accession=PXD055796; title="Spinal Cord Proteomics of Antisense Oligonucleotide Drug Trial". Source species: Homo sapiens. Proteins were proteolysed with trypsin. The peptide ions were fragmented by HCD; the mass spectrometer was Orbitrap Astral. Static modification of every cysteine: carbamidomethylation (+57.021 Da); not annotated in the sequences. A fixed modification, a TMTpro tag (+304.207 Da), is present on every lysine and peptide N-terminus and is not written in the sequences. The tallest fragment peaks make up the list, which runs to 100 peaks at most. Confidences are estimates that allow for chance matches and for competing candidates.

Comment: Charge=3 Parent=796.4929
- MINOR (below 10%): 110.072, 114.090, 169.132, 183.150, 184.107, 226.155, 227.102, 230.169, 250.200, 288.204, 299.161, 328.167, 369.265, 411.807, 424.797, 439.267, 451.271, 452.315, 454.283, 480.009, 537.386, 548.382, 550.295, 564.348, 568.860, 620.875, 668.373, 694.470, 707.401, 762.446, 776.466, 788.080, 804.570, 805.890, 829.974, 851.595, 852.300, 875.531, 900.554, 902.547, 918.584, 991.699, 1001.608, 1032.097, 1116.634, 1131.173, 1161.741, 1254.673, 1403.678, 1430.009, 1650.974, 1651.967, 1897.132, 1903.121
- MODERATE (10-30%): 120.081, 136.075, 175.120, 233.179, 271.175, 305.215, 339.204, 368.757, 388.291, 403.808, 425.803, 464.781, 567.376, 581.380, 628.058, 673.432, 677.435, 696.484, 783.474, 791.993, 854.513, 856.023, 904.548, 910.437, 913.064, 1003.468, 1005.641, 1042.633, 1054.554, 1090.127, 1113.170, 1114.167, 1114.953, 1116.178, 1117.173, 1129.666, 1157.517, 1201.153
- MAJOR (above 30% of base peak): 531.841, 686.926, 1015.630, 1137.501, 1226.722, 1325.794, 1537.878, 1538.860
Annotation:
mz,ion
175.12,y1 +R
288.20,y2 +I
451.27,y3 +Y
564.35,y4 +L
677.44,y5 +I
918.58,y7 +LQ
1015.63,y8 +P
1129.67,y9 +N
1226.72,y10 +P
1325.79,y11 +V
1537.88,y13 +PD
1650.97,y14 +L
369.27,b1++ +K
425.80,b2++ +L
531.84,b4++ +PD
1161.74,b5 +V
581.38,b5++
686.93,b7++ +PN
791.99,b9++ +PL
856.02,b10++ +Q
271.18,y2-NH3
783.47,b9-NH3++
339.20,internal-PLQ
550.30,internal-PNPLQ
136.08,imm Y
305.22,tag ion
1651.97,y14 isotope
Top hit: KLPDVPNPLQILYIR [0.99]
Modified residues: only the fixed ones
Molecular formula: C100[13C]14H189N23[15N]4O27
Theoretical neutral mass: 2386.4597 Da
Intensity explained: 44%
Cleavages seen: 13 of 14
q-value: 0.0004
Protein: FAD synthase (FLAD1, Q8NFF5)
Protein positions: 423-437
Taxon: Homo sapiens
Order not shown by the fragments: P3-D4